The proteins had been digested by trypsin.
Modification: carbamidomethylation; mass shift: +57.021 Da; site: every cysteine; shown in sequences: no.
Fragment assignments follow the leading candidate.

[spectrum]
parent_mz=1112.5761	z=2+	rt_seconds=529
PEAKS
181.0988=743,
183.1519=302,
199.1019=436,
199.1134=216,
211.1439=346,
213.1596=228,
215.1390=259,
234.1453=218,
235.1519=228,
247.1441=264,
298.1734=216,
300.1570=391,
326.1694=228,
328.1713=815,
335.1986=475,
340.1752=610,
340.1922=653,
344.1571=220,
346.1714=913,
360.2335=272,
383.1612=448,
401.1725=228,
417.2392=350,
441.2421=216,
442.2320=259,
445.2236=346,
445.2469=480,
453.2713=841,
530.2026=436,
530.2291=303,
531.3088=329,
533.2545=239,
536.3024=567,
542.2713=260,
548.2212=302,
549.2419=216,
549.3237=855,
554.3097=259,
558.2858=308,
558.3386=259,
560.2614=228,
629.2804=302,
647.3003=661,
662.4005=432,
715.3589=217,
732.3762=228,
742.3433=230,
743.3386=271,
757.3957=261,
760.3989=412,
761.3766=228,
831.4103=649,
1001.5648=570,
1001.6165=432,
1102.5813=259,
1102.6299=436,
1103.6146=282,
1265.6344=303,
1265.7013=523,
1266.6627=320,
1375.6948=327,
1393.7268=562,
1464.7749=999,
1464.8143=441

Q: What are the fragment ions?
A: 234.1453 = y2+ +SK, 335.1986 = y3+ +T, 549.3237 = y5+ +TL, 662.4005 = y6+ +I, 1102.6299 = y10+, 1265.7013 = y11+ +Y, 1464.7749 = y13+ +AQ, 401.1725 = b4+, 647.3003 = b6+ +FV, 760.3989 = b7+ +L, 831.4103 = b8+ +A, 531.3088 = y5-H2O+, 383.1612 = b4-H2O+, 530.2291 = b5-H2O+, 629.2804 = b6-H2O+, 445.2469 = int(PTFV), 453.2713 = int(PIEI)

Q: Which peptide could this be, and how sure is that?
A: SDPTFVLAQYTPIEITLTSK - 99%

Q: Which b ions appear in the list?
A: b4, b6, b7 and b8.